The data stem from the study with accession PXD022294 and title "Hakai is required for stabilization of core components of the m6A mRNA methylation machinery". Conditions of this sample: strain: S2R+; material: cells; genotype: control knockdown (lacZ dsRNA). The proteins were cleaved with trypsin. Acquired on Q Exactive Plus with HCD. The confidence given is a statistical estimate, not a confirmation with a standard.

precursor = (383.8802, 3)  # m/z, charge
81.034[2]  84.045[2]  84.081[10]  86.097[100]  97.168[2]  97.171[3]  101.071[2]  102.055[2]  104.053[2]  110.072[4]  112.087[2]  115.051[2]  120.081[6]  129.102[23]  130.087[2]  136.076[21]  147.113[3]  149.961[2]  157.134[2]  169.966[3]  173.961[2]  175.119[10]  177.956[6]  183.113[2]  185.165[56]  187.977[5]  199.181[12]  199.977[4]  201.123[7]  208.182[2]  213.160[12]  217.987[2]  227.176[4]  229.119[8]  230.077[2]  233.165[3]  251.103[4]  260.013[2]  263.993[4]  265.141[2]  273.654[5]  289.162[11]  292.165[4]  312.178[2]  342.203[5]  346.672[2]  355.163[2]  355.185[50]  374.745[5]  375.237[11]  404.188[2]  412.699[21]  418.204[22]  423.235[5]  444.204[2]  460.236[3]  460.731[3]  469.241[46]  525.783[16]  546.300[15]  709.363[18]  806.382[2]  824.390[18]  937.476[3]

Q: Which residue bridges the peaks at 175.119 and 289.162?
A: The observed gap, 114.043, agrees with the residue mass of asparagine (N), 114.043.

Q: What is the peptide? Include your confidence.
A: VILDYKENR (confident, 99%)

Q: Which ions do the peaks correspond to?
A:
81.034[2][?]  84.045[2][Imm-E-18]  84.081[10][Imm-K-17]  86.097[100][Imm-L/I]  97.168[2][?]  97.171[3][?]  101.071[2][?]  102.055[2][Imm-E]  104.053[2][?]  110.072[4][?]  112.087[2][Imm-R-17]  115.051[2][?]  120.081[6][?]  129.102[23][?]  130.087[2][?]  136.076[21][Imm-Y]  147.113[3][?]  149.961[2][?]  157.134[2][?]  169.966[3][?]  173.961[2][?]  175.119[10][y(1)]  177.956[6][?]  183.113[2][?]  185.165[56][a(2)]  187.977[5][?]  199.181[12][internal-IL-28]  199.977[4][?]  201.123[7][internal-LD-28]  208.182[2][?]  213.160[12][b(2)]  217.987[2][?]  227.176[4][internal-IL]  229.119[8][internal-LD]  230.077[2][?]  233.165[3][?]  251.103[4][?]  260.013[2][?]  263.993[4][?]  265.141[2][y(4)-17^2]  273.654[5][y(4)^2]  289.162[11][y(2)]  292.165[4][internal-YK]  312.178[2][?]  342.203[5][internal-ILD]  346.672[2][y(5)-17^2]  355.163[2][?]  355.185[50][y(5)^2]  374.745[5][?]  375.237[11][?]  404.188[2][y(6)-17^2]  412.699[21][y(6)^2]  418.204[22][y(3)]  423.235[5][?]  444.204[2][?]  460.236[3][y(7)-18^2]  460.731[3][y(7)-17^2]  469.241[46][y(7)^2]  525.783[16][y(8)^2]  546.300[15][y(4)]  709.363[18][y(5)]  806.382[2][y(6)-18]  824.390[18][y(6)]  937.476[3][y(7)]

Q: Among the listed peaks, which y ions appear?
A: y1, y2, y3, y4, y5, y6, y7 and y8.

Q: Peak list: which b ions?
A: b2.

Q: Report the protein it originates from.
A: Nucleoporin Nup188 (Nup188, A0A0B4K859), residues 1709 to 1717.